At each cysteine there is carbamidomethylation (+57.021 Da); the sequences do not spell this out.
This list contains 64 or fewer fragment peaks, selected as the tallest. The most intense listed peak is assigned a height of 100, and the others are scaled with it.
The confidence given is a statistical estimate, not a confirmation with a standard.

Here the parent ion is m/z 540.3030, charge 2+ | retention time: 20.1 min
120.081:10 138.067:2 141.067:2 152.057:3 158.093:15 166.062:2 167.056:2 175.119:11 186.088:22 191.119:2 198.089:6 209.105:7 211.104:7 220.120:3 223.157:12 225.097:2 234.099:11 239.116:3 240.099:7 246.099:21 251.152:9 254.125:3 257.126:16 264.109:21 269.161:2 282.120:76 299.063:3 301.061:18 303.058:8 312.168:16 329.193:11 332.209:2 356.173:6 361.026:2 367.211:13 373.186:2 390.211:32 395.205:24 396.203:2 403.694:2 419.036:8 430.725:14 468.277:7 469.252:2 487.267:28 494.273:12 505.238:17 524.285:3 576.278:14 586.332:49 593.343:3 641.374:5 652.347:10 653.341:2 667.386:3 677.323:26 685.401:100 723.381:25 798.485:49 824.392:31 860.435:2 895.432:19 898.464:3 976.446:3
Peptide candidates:
1. GSHIVVGTPGR, high, 99%
PTMs: none
Monoisotopic mass: 1078.5883 Da
Matched intensity: 55%
Source protein: ATP-dependent RNA helicase, DEAD/DEAH box family (BruAb1_0121, Q57FP7)
Protein positions: 124-134
Observed mass: 1078.591 Da
Explained peaks: 685.40 y7, 282.12 b3, 798.49 y8, 586.33 y6, 487.27 y5, 395.21 b4, 264.11 b3-H2O, 312.17 y3-NH3, 158.09 y1-NH3, 367.21 a4, 494.27 b5, 223.16 internal-HI-CO, 329.19 y3, 175.12 y1, 251.15 internal-HI, 468.28 y9^2, 667.39 y7-H2O, 254.13 a3, 593.34 b6, 225.10 internal-SH, 469.25 y5-H2O

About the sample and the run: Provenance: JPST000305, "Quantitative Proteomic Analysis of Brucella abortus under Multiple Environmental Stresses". Taxon: Brucella abortus. Conditions of this sample: strain: 104-M; material: cells. Peptides were produced with trypsin as the protease. Recorded on Q Exactive.